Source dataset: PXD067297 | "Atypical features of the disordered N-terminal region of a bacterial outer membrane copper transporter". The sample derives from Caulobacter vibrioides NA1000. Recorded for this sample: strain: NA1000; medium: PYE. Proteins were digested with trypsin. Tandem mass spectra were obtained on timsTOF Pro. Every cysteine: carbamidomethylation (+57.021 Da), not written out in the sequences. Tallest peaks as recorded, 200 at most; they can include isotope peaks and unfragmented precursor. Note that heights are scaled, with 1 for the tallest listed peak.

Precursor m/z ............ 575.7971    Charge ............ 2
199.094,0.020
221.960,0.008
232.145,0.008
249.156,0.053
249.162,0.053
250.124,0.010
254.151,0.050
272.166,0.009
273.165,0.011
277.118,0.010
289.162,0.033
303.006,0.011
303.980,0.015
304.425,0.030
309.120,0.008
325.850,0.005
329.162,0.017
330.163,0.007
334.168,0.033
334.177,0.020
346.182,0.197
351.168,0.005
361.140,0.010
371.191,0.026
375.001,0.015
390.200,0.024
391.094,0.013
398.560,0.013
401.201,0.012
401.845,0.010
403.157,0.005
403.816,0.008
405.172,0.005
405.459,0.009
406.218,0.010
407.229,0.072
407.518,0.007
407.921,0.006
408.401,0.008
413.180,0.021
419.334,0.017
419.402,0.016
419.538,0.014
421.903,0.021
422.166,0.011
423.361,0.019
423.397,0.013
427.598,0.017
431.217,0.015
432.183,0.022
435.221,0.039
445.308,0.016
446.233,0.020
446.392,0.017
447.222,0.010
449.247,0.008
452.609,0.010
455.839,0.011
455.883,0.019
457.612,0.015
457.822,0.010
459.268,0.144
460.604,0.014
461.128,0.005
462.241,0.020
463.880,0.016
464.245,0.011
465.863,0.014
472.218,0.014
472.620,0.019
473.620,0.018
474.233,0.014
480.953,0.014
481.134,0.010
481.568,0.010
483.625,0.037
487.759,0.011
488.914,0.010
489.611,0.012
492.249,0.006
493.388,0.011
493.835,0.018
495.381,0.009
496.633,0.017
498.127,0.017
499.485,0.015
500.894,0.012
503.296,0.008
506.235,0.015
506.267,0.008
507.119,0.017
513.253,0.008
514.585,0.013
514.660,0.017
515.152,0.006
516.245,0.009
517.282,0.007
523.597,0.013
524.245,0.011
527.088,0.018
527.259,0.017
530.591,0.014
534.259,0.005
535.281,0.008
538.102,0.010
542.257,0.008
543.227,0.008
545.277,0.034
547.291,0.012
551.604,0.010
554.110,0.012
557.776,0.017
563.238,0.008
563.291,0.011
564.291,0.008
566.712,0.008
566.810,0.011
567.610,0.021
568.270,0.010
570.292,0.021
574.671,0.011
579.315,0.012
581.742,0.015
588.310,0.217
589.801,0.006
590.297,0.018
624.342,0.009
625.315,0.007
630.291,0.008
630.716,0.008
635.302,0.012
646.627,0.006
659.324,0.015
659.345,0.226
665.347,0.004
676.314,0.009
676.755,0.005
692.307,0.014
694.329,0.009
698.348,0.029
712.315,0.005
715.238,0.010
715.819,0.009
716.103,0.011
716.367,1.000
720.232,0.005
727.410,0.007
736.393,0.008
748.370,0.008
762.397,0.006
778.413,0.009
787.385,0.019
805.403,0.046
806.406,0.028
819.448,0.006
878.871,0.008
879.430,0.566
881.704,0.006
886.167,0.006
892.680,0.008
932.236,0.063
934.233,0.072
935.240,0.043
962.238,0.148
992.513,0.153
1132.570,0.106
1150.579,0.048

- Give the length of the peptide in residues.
  Residue count: 12.

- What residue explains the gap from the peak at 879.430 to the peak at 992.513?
  The residue mass of leucine or isoleucine (L/I) is 113.084, which matches the gap of 113.083.

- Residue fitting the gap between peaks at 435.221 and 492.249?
  gap=57.028; residue=glycine (G); residue mass=57.021

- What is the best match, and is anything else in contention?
  GTLYGAELGGGR (confidence 99%)

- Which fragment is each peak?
  254.15 (b_3-H2O), 289.16 (y_3), 334.18 (int LYG), 346.18 (y_4), 371.19 (int GAEL), 407.23 (a_4), 431.22 (y_9-H2O++), 435.22 (b_4), 459.27 (y_5), 474.23 (b_5-H2O), 487.76 (y_10-H2O++), 492.25 (b_5), 545.28 (b_6-H2O), 547.29 (y_11++), 570.29 (y_6-H2O), 588.31 (y_6), 659.35 (y_7), 698.35 (y_8-H2O), 716.37 (y_8), 805.40 (b_8), 806.41 (b_8 13C), 879.43 (y_9), 992.51 (y_10), 1150.58 (prec)

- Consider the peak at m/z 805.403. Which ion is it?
  The peak at m/z 805.403 is assigned to b_8, which represents the first 8 residues (GTLYGAEL), charge 1+.

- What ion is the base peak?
  m/z 716.367 = y_8; the last 8 residues (GAELGGGR), charge 1+.

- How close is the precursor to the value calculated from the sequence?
  Calculated m/z 575.7962 implies an error of +1.6 ppm.